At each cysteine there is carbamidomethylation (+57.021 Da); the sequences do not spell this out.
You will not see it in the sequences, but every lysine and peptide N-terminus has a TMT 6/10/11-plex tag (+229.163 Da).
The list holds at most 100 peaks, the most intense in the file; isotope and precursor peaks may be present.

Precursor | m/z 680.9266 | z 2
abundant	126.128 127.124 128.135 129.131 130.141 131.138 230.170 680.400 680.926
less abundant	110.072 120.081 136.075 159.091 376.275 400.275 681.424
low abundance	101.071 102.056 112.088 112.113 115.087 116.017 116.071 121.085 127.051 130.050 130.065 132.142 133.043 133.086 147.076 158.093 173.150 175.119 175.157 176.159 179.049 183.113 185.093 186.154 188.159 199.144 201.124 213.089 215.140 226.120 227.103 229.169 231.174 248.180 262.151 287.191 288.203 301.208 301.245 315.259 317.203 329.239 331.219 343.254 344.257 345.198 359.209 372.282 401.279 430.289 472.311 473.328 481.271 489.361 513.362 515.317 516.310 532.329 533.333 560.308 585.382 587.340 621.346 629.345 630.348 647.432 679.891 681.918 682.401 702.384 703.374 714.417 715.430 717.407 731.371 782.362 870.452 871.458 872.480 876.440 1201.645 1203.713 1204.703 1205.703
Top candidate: ELLEASLK, probability 75%
Measured neutral mass: 1359.839 Da
Marked peaks: 102.056 -> Imm-E, 126.128 -> tag reporter, 127.124 -> tag reporter, 128.135 -> tag reporter, 129.131 -> tag reporter, 130.141 -> tag reporter, 131.138 -> tag reporter, 132.142 -> tag reporter 13C, 230.170 -> whole tag, 231.174 -> whole tag 13C, 331.219 -> a_1, 359.209 -> b_1, 376.275 -> y_1, 489.361 -> y_2, 585.382 -> b_3, 647.432 -> y_4, 680.926 -> p++, 681.424 -> p++ 13C, 714.417 -> b_4, 872.480 -> b_6

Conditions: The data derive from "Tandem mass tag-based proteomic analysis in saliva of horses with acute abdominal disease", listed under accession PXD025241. The sample was taken from Equus caballus. Sample details: material: saliva; mixed conditions: acute abdominal disease and healthy horses with pooled internal standard. Protein digestion was performed with trypsin. MS used: Q Exactive Plus.